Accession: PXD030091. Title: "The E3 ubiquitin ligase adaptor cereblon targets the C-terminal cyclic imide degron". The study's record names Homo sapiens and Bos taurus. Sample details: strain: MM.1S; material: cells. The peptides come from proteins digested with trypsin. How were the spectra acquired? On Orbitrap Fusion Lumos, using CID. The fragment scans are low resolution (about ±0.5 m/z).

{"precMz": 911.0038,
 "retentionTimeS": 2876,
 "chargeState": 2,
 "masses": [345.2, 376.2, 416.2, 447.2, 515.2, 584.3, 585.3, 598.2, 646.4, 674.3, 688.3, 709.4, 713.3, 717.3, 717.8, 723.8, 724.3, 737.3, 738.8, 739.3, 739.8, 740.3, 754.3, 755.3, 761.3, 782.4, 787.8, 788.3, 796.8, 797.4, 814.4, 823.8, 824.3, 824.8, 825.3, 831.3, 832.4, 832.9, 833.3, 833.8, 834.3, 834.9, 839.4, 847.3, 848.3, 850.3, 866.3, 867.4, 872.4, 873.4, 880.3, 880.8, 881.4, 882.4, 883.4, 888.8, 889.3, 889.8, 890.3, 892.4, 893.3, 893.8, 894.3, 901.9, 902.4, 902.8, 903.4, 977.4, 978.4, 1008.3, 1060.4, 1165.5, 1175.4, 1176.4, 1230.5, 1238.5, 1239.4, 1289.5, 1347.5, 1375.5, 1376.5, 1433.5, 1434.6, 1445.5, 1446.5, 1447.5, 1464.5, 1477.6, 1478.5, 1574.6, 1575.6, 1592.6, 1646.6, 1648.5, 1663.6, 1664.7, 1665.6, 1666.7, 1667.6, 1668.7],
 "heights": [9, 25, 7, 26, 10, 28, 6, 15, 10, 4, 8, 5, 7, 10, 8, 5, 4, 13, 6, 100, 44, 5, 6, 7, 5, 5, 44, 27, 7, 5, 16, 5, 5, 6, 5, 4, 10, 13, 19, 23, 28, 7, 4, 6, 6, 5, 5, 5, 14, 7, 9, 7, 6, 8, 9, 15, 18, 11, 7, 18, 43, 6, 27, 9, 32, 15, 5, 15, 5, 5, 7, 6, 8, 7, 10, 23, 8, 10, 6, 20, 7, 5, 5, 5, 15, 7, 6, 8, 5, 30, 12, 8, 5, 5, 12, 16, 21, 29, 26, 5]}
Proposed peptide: [TMT6plex]-NNRFSTPEQAAK[TMT6plex] [good, 95%]
Modifications: a TMT 6/10/11-plex tag on the N-terminus and a TMT 6/10/11-plex tag on K12
Theoretical neutral mass: 1819.9946 Da
Mass error: -0.9 ppm
Explained intensity: 20%
Observed mass: 1819.993 Da
Interpreted peaks: 376.2 is y1 | 447.2 is y2 | 646.4 is y4 | 872.4 is y6 | 739.3 is y11^2+ | 761.3 is b4 | 848.3 is b5 | 1175.4 is b8 | 1445.5 is b11 | 831.3 is b5-NH3 | 902.4 is precursor-H2O^2+ | 873.4 is y6 iso1 | 1176.4 is b8 iso1